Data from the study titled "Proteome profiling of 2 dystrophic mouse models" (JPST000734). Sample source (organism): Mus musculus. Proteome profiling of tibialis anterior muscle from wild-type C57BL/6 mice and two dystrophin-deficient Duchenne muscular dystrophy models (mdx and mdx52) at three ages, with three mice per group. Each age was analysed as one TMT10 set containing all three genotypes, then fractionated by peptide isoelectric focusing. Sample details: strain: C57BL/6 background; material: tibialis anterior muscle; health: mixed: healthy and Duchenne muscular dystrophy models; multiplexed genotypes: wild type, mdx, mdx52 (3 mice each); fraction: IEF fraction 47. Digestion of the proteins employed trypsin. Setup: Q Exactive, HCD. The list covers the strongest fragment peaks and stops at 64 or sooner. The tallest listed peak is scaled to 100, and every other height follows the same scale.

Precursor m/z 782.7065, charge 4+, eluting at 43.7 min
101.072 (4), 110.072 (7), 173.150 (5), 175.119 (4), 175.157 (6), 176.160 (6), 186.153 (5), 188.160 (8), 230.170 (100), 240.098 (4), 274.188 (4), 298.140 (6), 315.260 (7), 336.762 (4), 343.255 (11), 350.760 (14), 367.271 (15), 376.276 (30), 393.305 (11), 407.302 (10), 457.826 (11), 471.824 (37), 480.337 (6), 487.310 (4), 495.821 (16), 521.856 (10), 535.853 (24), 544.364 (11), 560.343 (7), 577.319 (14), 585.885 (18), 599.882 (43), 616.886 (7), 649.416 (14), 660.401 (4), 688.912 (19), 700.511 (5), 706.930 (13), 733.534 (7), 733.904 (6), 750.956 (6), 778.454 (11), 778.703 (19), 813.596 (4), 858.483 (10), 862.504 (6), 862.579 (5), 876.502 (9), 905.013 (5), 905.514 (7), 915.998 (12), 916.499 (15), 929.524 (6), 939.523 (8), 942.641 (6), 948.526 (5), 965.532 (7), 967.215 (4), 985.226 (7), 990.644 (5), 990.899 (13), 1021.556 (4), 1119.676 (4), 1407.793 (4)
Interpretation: (+229.16)-IK(+229.16)LEQQVDD(-18.01)LEGSLEQEK(+229.16)K(+229.16)
Reliability: medium, 75%
Also possible: (+229.16)-IK(+229.16)LEQQVDDLE(-18.01)GSLEQEK(+229.16)K(+229.16) (very low, 15%)
Same sequence; the site is what is uncertain.
Explained peaks (top candidate):
376.276 y1 +K(+229.16)
733.534 y2 +K(+229.16)
367.271 y2 2+
862.579 y3 +E
990.644 y4 +Q
495.821 y4 2+
1119.676 y5 +E
560.343 y5 2+
616.886 y6 2+ +L
660.401 y7 2+ +S
688.912 y8 2+ +G
858.483 y11 2+ +D(-18.01)LE
915.998 y12 2+ +D
965.532 y13 2+ +V
343.255 b1 +(+229.16)-I
700.511 b2 +K(+229.16)
350.760 b2 2+
813.596 b3 +L
407.302 b3 2+
942.641 b4 +E
471.824 b4 2+
535.853 b5 2+ +Q
599.882 b6 2+ +Q
649.416 b7 2+ +V
706.930 b8 2+ +D
876.502 b11 2+ +D(-18.01)LE
905.013 b12 2+ +G
948.526 b13 2+ +S
487.310 y4-NH3 2+
939.523 b13-H2O 2+
315.260 a1
778.454 precursor-NH3 4+
101.072 imm(Q)
230.170 intact tag
778.703 precursor-NH3 4+ M+1
905.514 b12 2+ M+1
916.499 y12 2+ M+1